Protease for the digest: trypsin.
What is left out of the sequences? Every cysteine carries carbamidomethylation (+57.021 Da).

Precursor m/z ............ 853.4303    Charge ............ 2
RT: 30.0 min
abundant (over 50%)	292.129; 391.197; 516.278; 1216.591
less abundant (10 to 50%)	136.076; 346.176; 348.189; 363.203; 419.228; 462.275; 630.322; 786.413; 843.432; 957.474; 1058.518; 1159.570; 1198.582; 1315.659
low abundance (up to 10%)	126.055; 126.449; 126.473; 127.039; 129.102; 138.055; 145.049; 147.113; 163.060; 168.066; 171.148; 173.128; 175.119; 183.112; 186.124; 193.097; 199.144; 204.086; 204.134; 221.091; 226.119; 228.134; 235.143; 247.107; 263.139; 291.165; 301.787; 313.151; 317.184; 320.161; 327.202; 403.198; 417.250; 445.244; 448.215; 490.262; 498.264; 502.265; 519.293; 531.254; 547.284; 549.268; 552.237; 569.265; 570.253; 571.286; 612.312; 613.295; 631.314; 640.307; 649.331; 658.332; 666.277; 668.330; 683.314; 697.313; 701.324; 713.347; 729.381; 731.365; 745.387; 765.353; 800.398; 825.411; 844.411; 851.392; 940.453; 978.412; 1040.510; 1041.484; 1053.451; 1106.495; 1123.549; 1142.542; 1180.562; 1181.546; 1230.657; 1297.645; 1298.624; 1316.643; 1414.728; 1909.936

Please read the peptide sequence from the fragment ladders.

The precursor is at m/z 853.4303, its charge is 2+, and its neutral mass is 1704.846 Da.

Beginning at water plus a proton (19.018), read the y ions from the C-terminus:
y1 147.113: +128.095 = K
y2 204.134: +57.021 = G
y3 291.165: +87.031 = S
y4 348.189: +57.024 = G
y5 419.228: +71.039 = A
y6 516.278: +97.050 = P
y7 630.322: +114.044 = N
y8 729.381: +99.059 = V
y9 786.413: +57.032 = G
y10 843.432: +57.019 = G
y11 957.474: +114.042 = N
y12 1058.518: +101.044 = T
y13 1159.570: +101.052 = T
y14 1216.591: +57.021 = G
y15 1315.659: +99.068 = V
y16 1414.728: +99.069 = V
MH+ - last y ion: 291.13 = a gap that could be Q + Y

For the b series, read from the N-terminus and start from a proton (1.007):
b 292.129: +291.122 = a gap that could be Q + Y
b 391.197: +99.068 = V
b 490.262: +99.065 = V
b 547.284: +57.022 = G

Partial sequence: [291.122 Da]VVGTTNGGVNPAGSGK.

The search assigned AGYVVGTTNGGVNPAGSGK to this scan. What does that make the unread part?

AGY weighs 291.122, for the gap of 291.122.
Peptide mass: 1704.843 Da (calculated).

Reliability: high, 99%
Annotated peaks:
147.11,y1
204.13,y2
291.17,y3
348.19,y4
419.23,y5
516.28,y6
630.32,y7
729.38,y8
786.41,y9
843.43,y10
957.47,y11
1058.52,y12
1159.57,y13
1216.59,y14
1315.66,y15
658.33,y15^2+
1414.73,y16
292.13,b3
391.20,b4
490.26,b5
547.28,b6
129.10,y1-H2O
186.12,y2-H2O
498.26,y6-H2O
612.31,y7-H2O
613.30,y7-NH3
825.41,y10-H2O
940.45,y11-NH3
1040.51,y12-H2O
1041.48,y12-NH3
1142.54,y13-NH3
571.29,y13-H2O^2+
1198.58,y14-H2O
1297.65,y15-H2O
1298.62,y15-NH3
649.33,y15-H2O^2+
731.37,b8-H2O
363.20,a4
519.29,a6
171.15,VV-CO internal
193.10,GY-CO internal
199.14,VV internal
221.09,GY internal
226.12,PAG internal
235.14,YV-CO internal
263.14,YV internal
313.15,PAGS internal
320.16,GYV internal
136.08,Y immonium